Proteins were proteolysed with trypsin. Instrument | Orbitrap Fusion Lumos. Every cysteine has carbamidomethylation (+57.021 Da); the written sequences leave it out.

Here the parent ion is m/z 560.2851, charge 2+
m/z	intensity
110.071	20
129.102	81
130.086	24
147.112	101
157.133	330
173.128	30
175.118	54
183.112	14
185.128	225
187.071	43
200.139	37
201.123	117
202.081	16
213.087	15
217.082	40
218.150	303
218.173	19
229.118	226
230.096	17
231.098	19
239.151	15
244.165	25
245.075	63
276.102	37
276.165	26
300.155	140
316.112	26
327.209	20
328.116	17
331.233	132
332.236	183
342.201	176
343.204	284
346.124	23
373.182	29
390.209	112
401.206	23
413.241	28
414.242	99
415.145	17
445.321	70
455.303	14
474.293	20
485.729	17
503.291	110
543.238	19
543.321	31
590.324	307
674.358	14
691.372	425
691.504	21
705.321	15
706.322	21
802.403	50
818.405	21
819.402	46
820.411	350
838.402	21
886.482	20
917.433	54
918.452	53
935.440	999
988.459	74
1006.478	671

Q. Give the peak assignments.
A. 175.118 [y1], 276.165 [y2], 390.209 [y3], 503.291 [y4], 590.324 [y5], 691.372 [y6], 820.411 [y7], 935.440 [y8], 1006.478 [y9], 185.128 [b2], 300.155 [b3], 373.182 [y3-NH3], 802.403 [y7-H2O], 917.433 [y8-H2O], 988.459 [y9-H2O], 157.133 [a2], 173.128 [internal-SI-CO], 183.112 [internal-SI-H2O], 187.071 [internal-AD], 201.123 [internal-SI], 213.087 [internal-ET-H2O], 217.082 [internal-DE-CO], 231.098 [internal-ET], 245.075 [internal-DE], 316.112 [internal-ADE], 328.116 [internal-DET-H2O], 346.124 [internal-DET]

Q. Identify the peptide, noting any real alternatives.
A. IADETSINTR
Confidence: 99%
Could also be: none in contention